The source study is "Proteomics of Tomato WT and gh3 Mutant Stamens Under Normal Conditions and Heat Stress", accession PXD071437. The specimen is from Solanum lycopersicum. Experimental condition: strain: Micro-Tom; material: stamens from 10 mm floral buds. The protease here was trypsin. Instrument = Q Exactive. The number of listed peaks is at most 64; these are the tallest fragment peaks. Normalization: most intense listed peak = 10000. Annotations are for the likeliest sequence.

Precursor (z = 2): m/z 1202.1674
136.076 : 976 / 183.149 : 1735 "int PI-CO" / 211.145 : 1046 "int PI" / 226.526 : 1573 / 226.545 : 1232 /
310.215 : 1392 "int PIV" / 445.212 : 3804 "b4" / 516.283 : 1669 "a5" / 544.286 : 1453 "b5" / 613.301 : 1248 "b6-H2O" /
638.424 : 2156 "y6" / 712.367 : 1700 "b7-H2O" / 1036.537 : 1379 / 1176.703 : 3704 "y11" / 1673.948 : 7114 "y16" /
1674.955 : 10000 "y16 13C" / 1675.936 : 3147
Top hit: M[+15.9949]SPIVSVPDITAPVENVPAILPK
P(correct): 0.60
Runners-up: something else (prob. 0.40)